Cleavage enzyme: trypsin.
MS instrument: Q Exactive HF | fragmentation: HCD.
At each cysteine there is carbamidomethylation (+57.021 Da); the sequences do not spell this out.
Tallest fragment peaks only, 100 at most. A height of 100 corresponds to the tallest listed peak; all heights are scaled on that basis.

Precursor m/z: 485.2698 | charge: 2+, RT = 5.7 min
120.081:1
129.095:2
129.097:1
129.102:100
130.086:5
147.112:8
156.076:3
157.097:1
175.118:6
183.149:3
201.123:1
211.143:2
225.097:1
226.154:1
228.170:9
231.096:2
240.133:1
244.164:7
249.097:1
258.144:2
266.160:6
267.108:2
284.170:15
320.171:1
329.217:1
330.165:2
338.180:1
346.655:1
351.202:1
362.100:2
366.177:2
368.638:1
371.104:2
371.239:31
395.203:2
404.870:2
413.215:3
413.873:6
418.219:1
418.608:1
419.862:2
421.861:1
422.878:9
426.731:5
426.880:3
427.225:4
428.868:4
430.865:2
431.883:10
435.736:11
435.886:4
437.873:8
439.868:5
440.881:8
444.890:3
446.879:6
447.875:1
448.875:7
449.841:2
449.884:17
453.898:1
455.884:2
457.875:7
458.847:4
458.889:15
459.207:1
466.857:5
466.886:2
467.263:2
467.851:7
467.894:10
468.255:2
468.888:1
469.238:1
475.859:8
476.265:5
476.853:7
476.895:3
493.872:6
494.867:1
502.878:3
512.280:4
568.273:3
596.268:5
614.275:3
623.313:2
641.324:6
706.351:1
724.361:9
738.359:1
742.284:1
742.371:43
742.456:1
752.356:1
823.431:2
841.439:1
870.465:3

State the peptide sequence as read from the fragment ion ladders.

Precursor record: m/z 485.2698 | charge 2+ | neutral mass 968.525 Da.

y ladder as read from the C-terminus, with water plus a proton (19.018) as the base:
y1 147.112: +128.094 = K
y2 284.170: +137.058 = H
y3 413.215: +129.045 = E
y4 512.280: +99.065 = V
y5 641.324: +129.044 = E
y6 742.371: +101.047 = T
y7 870.465: +128.094 = K
From the last y ion to the intact peptide (MH+): 99.07 = V

b series (read from the N-terminus; start 1.007, a proton):
b2 228.170: +227.163 = possibly K + V
b3 329.217: +101.047 = T
b ion 823.431: +494.214 = a gap of unknown composition
From the last b ion up to MH+ less water: 128.09 = K

Peptide matched to the spectrum: VKTEVEHK, computed mass 968.529 Da.

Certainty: 99%
Fragment annotation: 129.102 y1-H2O; 130.086 y1-NH3; 147.112 y1; 211.143 b2-NH3; 228.170 b2; 266.160 y2-H2O; 284.170 y2; 329.217 b3; 330.165 internal-TEV; 366.177 internal-VEH; 395.203 y3-H2O; 413.215 y3; 426.731 y7-H2O²⁺; 427.225 y7-NH3²⁺; 435.736 y7²⁺; 459.207 internal-TEVE; 476.265 p-H2O²⁺; 512.280 y4; 623.313 y5-H2O; 641.324 y5; 724.361 y6-H2O; 742.371 y6; 823.431 b7; 870.465 y7